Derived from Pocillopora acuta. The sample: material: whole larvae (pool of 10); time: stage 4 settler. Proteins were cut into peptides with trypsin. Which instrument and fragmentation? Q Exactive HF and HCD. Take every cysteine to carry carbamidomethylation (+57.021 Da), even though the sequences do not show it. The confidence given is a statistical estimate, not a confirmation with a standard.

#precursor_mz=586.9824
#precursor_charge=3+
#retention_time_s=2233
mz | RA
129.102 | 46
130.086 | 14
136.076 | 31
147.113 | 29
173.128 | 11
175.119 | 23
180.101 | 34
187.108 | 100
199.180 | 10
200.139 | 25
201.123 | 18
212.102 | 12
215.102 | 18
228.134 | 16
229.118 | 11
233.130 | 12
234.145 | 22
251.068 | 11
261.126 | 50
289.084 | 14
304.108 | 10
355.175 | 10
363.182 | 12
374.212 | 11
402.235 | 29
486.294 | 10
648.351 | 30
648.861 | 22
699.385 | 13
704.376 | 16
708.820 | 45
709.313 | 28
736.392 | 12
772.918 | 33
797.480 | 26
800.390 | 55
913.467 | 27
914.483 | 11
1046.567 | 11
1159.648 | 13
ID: DVFTHLDKVEDILSK (0.99)
Calculated monoisotopic mass: 1757.9200 Da
Error: +3.1 ppm
Explained intensity: 39%
Measured neutral mass: 1757.925 Da
Order not fixed by the main ion series: D1-V2, D7-K8, E10-L13
Assigned peaks: 147.113 y1 | 234.145 y2 | 704.376 y6 | 402.235 y7^2 | 1046.567 y9 | 1159.648 y10 | 648.861 y11^2 | 699.385 y12^2 | 772.918 y13^2 | 215.102 b2 | 129.102 y1-H2O | 130.086 y1-NH3 | 187.108 a2